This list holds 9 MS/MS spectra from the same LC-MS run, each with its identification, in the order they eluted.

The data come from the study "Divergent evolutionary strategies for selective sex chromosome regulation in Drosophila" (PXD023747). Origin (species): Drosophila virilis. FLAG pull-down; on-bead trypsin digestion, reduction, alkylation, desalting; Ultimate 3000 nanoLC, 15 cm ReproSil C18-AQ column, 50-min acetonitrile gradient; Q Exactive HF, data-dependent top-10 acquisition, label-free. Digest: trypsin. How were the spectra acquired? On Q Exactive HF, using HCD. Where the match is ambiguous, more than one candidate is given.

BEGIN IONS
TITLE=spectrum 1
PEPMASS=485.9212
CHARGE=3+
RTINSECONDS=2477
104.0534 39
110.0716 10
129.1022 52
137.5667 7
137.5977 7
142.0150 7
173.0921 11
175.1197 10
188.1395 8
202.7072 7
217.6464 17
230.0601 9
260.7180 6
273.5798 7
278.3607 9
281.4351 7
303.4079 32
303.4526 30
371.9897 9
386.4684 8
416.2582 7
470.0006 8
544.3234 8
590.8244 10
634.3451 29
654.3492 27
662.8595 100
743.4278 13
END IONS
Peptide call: MGSTLREHQLQR (0.99)
Calculated monoisotopic mass: 1454.7412 Da | Error: +0.4 ppm | Intensity explained: 49% | Observed mass: 1454.742 Da | Order taken from the database: T4-H8, L10-Q11
Fragment assignments: 662.86 y(11)²⁺, 104.05 M immonium, 634.35 y(10)²⁺, 654.35 y(11)-NH3²⁺, 590.82 y(9)²⁺, 110.07 H immonium, 175.12 y(1), 544.32 y(4), 416.26 y(3)

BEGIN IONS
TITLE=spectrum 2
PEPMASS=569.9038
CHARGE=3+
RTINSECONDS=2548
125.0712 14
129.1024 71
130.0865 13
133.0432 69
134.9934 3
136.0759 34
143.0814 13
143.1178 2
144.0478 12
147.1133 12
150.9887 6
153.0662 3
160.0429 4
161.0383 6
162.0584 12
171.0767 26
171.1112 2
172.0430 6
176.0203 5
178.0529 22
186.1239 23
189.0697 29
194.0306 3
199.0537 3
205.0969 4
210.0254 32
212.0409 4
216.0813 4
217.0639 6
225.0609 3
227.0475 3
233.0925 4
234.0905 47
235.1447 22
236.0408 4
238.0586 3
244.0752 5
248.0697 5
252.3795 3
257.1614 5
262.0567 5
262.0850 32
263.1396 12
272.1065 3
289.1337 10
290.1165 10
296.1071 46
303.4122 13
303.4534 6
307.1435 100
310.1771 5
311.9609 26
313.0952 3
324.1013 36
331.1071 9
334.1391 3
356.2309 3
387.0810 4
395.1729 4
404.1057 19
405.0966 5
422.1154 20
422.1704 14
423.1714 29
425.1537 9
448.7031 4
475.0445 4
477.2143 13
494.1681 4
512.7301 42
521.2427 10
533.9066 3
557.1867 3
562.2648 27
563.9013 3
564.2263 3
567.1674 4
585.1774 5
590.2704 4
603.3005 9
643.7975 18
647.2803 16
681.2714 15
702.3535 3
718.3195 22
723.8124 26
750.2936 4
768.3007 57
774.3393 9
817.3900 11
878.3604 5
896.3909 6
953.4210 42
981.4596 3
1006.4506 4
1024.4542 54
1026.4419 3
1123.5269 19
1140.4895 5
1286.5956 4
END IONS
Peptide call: C(cam)TC(cam)YVAGKSC(cam)VDC(cam)K (0.99)
Calculated monoisotopic mass: 1706.6885 Da | Error: +0.6 ppm | Intensity explained: 71% | Observed mass: 1706.690 Da | Order taken from the database: none
Fragment assignments: 307.14 y(2), 129.10 y(1)-H2O, 133.04 a(1), 768.30 y(6), 1024.45 y(9), 234.09 a(2), 296.11 int C(cam)Y-CO, 953.42 y(8), 512.73 y(9)²⁺, 324.10 int C(cam)Y, 136.08 Y immonium, 262.09 b(2), 423.17 int C(cam)YV, 562.26 y(10)²⁺, 723.81 y(12)²⁺, 186.12 int GK, 235.14 int YV-CO, 422.12 b(3), 1123.53 y(10), 404.11 b(3)-H2O, 643.80 y(11)²⁺, 681.27 y(5), 422.17 y(3), 130.09 y(1)-NH3, 477.21 y(8)²⁺, 263.14 int YV, 147.11 y(1), 290.12 y(2)-NH3, 521.24 y(4), 289.13 y(2)-H2O, 774.34 y(13)²⁺, 896.39 y(7), 244.08 b(2)-H2O, 248.07 int SC(cam), 585.18 b(4), 257.16 int AGK, 750.29 y(6)-H2O, 567.17 b(4)-H2O, 1006.45 y(9)-H2O, 448.70 y(7)²⁺, 1286.60 y(11), 563.90 prec-H2O³⁺, 557.19 a(4), 356.23 int VAGK, 564.23 prec-NH3³⁺, 143.12 int VA-CO, 171.11 int VA

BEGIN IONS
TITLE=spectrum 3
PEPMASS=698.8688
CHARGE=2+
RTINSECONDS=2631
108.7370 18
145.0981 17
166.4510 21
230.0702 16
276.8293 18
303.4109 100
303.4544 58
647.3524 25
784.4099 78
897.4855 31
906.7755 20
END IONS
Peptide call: TAAQQLHTNLGSR (0.90)
Calculated monoisotopic mass: 1395.7219 Da | Error: +0.8 ppm | Intensity explained: 38% | Observed mass: 1395.723 Da | Order taken from the database: T1-Q5, T8-R13
Fragment assignments: 784.41 y(7), 897.49 y(8), 647.35 y(6), 145.10 a(2)

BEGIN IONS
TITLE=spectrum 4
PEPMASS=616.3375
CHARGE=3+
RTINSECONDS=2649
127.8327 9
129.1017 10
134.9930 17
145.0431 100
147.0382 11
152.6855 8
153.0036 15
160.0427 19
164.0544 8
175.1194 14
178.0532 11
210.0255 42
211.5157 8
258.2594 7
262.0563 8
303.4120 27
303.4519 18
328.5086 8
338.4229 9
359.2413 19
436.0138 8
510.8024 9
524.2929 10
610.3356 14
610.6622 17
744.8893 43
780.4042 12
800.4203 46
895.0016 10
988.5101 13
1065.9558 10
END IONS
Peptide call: RRPQLHASTPAASDALR (0.90)
Calculated monoisotopic mass: 1845.9922 Da | Error: -0.8 ppm | Intensity explained: 34% | Observed mass: 1845.991 Da | Order taken from the database: R1-A7, S8-T9, P10-D14
Fragment assignments: 800.42 y(8), 744.89 b(14)²⁺, 359.24 y(3), 610.66 prec-NH3³⁺, 610.34 prec-H2O³⁺, 175.12 y(1), 988.51 y(10), 780.40 b(15)²⁺, 524.29 b(9)²⁺

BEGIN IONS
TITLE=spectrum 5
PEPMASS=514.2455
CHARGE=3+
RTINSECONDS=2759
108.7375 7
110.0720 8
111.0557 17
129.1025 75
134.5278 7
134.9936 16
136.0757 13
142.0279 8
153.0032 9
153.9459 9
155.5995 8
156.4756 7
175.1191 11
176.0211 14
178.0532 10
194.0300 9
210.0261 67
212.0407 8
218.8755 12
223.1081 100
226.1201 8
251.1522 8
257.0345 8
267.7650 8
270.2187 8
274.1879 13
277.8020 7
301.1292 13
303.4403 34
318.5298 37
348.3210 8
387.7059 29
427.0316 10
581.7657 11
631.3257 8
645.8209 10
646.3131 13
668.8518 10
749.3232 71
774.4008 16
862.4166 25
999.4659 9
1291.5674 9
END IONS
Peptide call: SYKYHLGEC(cam)EVR (0.99)
Calculated monoisotopic mass: 1539.7140 Da | Error: +0.4 ppm | Intensity explained: 43% | Observed mass: 1539.715 Da | Order taken from the database: S1-Y2, G7-E10
Fragment assignments: 223.11 a(2), 749.32 y(6), 387.71 b(6)-H2O²⁺, 862.42 y(7), 774.40 b(6)-H2O, 136.08 Y immonium, 301.13 int YH, 274.19 y(2), 175.12 y(1), 581.77 y(9)²⁺, 645.82 y(10)²⁺, 999.47 y(8), 110.07 H immonium, 251.15 int HL

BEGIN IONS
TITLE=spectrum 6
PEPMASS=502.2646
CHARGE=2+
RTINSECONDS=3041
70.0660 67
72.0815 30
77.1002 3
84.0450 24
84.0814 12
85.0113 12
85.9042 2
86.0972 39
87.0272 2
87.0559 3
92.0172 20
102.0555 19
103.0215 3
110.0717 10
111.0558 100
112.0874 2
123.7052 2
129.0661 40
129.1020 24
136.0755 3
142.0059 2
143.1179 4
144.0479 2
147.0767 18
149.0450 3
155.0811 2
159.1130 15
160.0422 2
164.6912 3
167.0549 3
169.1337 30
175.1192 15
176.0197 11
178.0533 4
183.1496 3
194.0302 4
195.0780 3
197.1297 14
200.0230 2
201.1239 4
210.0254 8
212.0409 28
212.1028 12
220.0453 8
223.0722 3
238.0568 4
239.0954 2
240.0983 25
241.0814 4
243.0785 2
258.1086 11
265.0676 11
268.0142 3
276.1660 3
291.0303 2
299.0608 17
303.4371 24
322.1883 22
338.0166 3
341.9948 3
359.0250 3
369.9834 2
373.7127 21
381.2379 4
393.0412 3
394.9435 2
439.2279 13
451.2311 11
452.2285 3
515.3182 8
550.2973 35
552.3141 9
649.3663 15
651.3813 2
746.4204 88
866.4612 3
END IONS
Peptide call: EQPVVEFR (0.99)
Calculated monoisotopic mass: 1002.5134 Da | Error: +1.2 ppm | Intensity explained: 40% | Observed mass: 1002.515 Da | Order taken from the database: E1-Q2
Fragment assignments: 746.42 y(6), 70.07 P immonium, 550.30 y(4), 72.08 V immonium, 240.10 b(2)-H2O, 84.05 E-H2O immonium, 322.19 y(2), 373.71 y(6)²⁺, 102.06 a(1), 649.37 y(5), 175.12 y(1), 258.11 b(2), 451.23 y(3), 241.08 b(2)-NH3, 112.09 R-NH3 immonium

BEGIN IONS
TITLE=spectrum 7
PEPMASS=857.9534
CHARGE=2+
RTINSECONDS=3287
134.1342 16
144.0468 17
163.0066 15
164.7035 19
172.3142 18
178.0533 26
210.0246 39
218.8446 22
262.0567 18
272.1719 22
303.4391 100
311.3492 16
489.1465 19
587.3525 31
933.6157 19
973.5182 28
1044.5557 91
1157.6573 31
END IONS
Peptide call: KGEQDIAGLTDTTIPR (0.90)
Calculated monoisotopic mass: 1713.8897 Da | Error: +1.5 ppm | Intensity explained: 37% | Observed mass: 1713.892 Da | Order taken from the database: K1-D5, G8-D11, T12-I14, P15-R16
Fragment assignments: 1044.56 y(10), 587.35 y(5), 1157.66 y(11), 973.52 y(9), 272.17 y(2)

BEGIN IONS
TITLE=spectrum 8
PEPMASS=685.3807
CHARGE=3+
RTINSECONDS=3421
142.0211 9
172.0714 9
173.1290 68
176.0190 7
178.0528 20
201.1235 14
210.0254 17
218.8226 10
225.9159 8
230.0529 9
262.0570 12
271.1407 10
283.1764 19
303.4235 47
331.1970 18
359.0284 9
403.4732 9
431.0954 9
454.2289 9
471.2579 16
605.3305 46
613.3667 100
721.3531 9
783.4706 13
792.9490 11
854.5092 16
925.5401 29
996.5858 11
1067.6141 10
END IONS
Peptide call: SIGNVLTSGSAAAAAAVPGKPSK (0.90)
Calculated monoisotopic mass: 2053.1168 Da | Error: +1.7 ppm | Intensity explained: 60% | Observed mass: 2053.120 Da | Order taken from the database: S1-I2, G3-V5, L6-A11, A16-V17, P18-K20, P21-K23
Fragment assignments: 613.37 y(6), 173.13 a(2), 925.54 y(10), 283.18 int PGK, 331.20 y(3), 854.51 y(9), 471.26 b(5), 201.12 b(2), 783.47 y(8), 996.59 y(11), 1067.61 y(12), 271.14 int GNV, 172.07 int GN, 454.23 b(5)-NH3

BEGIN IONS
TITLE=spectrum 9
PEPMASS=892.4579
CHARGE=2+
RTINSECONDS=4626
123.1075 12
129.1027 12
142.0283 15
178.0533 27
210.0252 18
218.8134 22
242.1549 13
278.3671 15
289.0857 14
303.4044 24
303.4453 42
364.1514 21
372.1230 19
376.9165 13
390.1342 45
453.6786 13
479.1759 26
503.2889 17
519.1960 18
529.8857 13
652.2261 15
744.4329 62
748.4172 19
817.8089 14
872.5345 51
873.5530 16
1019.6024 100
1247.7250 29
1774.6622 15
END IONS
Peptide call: (ac)-MDTFDIFKQLTAGVR (0.99)
Calculated monoisotopic mass: 1782.8975 Da | Error: +2.1 ppm | Intensity explained: 60% | Observed mass: 1782.901 Da | Order taken from the database: M1-D2, Q9-L10, T11-R15
Fragment assignments: 1019.60 y(9), 744.43 y(7), 872.53 y(8), 390.13 b(3), 1247.73 y(11), 479.18 int DTFD, 364.15 int DTF, 748.42 y(13)²⁺, 372.12 b(3)-H2O, 519.20 b(4)-H2O, 503.29 y(5), 652.23 b(5), 289.09 b(2)